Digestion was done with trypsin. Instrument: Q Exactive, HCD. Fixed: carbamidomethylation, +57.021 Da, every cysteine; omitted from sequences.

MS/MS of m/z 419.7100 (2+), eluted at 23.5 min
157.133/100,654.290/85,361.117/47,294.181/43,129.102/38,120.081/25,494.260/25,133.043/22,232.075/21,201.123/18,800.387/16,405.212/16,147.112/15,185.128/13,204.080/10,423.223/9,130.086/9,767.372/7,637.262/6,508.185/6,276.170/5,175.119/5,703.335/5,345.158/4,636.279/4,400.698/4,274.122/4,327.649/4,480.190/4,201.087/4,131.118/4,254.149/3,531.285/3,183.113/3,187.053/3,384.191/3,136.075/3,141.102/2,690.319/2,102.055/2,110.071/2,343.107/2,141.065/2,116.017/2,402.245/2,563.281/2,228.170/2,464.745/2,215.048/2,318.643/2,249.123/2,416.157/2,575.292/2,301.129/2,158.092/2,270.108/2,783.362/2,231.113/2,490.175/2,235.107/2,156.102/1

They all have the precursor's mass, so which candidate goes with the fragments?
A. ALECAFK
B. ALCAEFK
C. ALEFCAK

B fits best. Ion types: b and y; matched: 7 for A, 10 for B and 6 for C.

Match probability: 99%
Annotated peaks: 147.112: y1; 294.181: y2; 423.223: y3; 494.260: y4; 654.290: y5; 327.649: y5 2+; 767.372: y6; 384.191: y6 2+; 185.128: b2; 345.158: b3; 129.102: y1-H2O; 130.086: y1-NH3; 276.170: y2-H2O; 405.212: y3-H2O; 636.279: y5-H2O; 637.262: y5-NH3; 318.643: y5-H2O 2+; 157.133: a2; 201.087: int(AE); 204.080: int(CA-CO); 232.075: int(CA); 274.122: int(LC); 343.107: int(CAE-H2O); 361.117: int(CAE); 508.185: int(CAEF); 102.055: immonium E; 120.081: immonium F; 133.043: immonium C(cam)